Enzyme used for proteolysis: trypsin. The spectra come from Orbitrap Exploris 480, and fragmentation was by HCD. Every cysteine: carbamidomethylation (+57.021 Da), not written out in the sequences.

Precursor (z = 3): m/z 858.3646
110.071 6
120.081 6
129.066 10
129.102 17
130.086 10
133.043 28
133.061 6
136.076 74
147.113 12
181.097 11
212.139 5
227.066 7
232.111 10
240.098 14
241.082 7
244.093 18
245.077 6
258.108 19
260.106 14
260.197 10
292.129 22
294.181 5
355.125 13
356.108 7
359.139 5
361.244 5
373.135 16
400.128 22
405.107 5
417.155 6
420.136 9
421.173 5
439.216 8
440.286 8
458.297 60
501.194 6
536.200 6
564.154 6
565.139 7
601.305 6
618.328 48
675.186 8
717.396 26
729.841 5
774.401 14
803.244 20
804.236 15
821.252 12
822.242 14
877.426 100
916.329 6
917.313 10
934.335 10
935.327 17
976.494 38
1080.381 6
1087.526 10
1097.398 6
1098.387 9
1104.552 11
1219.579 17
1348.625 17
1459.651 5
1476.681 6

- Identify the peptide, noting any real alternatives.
  - EQCCNELYQEDQVCVCPTLK | confident

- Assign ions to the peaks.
  129.102 is y_1-H2O | 130.086 is y_1-NH3 | 133.043 is immonium C(cam) | 136.076 is immonium Y | 147.113 is y_1 | 227.066 is int ED-H2O | 232.111 is int VC-CO | 240.098 is b_2-H2O | 241.082 is b_2-NH3 | 244.093 is int NE | 245.077 is int ED | 258.108 is b_2 | 260.106 is int VC | 260.197 is y_2 | 292.129 is int YQ | 355.125 is int QED-H2O | 359.139 is int CPT | 361.244 is y_3 | 373.135 is int QED | 400.128 is b_3-H2O | 420.136 is int CVC | 421.173 is int YQE | 439.216 is y_7++ | 440.286 is y_4-H2O | 458.297 is y_4 | 501.194 is int QEDQ | 536.200 is int YQED | 564.154 is int CCNE | 601.305 is y_5-NH3 | 618.328 is y_5 | 675.186 is b_5-NH3 | 717.396 is y_6 | 729.841 is y_12-H2O++ | 803.244 is b_6-H2O | 821.252 is b_6 | 877.426 is y_7 | 916.329 is b_7-H2O | 917.313 is b_7-NH3 | 934.335 is b_7 | 976.494 is y_8 | 1080.381 is b_8-NH3 | 1087.526 is y_9-NH3 | 1097.398 is b_8 | 1104.552 is y_9 | 1219.579 is y_10 | 1348.625 is y_11 | 1459.651 is y_12-NH3 | 1476.681 is y_12

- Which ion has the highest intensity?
  Assignment for m/z 877.426: y_7, i.e. the last 7 residues (CVCPTLK), charge 1+.

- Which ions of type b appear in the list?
  b2, b6, b7 and b8.

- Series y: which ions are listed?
  y1, y2, y3, y4, y5, y6, y7, y8, y9, y10, y11 and y12.